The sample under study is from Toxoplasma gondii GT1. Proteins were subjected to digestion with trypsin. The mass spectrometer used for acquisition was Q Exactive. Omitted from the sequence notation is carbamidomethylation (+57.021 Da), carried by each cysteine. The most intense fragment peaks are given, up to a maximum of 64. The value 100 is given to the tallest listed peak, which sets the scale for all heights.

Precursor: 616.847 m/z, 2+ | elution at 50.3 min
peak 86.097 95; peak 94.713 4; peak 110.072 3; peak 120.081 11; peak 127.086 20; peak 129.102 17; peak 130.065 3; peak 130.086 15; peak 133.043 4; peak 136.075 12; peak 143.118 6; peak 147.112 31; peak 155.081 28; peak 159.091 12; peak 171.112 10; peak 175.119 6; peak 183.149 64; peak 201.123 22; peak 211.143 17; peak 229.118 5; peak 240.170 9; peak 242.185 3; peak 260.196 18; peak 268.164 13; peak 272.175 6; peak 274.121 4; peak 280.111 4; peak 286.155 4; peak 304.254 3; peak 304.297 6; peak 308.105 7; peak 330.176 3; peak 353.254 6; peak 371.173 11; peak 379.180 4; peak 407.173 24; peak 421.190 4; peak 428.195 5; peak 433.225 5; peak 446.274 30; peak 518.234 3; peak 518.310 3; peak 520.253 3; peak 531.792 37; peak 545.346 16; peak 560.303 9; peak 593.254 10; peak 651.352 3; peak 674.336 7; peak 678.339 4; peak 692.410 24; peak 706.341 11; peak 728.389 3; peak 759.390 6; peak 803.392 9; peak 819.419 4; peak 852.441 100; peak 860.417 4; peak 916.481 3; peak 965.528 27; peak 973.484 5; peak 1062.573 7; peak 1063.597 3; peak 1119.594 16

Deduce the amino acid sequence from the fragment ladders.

The precursor m/z of 616.847 at charge 2+ translates to a neutral mass of 1231.679 Da.

The y-ion series, read from the C-terminus, with a start of 19.018 (water plus a proton):
y1 147.112: +128.094 = K
y2 260.196: +113.084 = L/I
y3 446.274: +186.078 = W
y4 545.346: +99.072 = V
y5 692.410: +147.064 = F
y6 852.441: +160.031 = C(+57.02)
y7 965.528: +113.087 = L/I
y8 1062.573: +97.045 = P
y9 1119.594: +57.021 = G
How far from the last y ion to MH+? 113.09 = L/I

b fragments, read from the N-terminus, starting with one proton (1.007):
b2 171.112: +170.105 = a mass that would fit A + V, or G + L/I
b3 268.164: +97.052 = P
b? 973.484: +705.320 = residues left unassigned
Last b ion to whole peptide (MH+, less water): 241.19 = a mass that would fit K + L/I

IGPICFVWLK is the matched peptide, and its calculated mass is 1231.679 Da. The ladders do not distinguish L from I.

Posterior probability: 99%
Peak assignments:
852.44 → y6
86.10 → L/I immonium
183.15 → int(PI-28)
531.79 → y8(2+)
147.11 → y1
446.27 → y3
155.08 → int(GP)
965.53 → y7
407.17 → int(CFV)
692.41 → y5
127.09 → int(GP-28)
260.20 → y2
211.14 → int(PI)
129.10 → y1-18
545.35 → y4
1119.59 → y9
130.09 → y1-17
268.16 → b3
159.09 → W immonium
120.08 → F immonium
371.17 → int(PIC)
171.11 → b2
593.25 → int(CFVW)
560.30 → y9(2+)
240.17 → a3
803.39 → int(PICFVW)
1062.57 → y8
308.11 → int(CF)
143.12 → a2
433.23 → int(FVW)
428.20 → int(GPIC)
973.48 → b8
274.12 → int(IC)
280.11 → int(CF-28)
286.16 → int(VW)
133.04 → C(cam) immonium
421.19 → int(ICF)
520.25 → int(ICFV)
242.19 → y2-18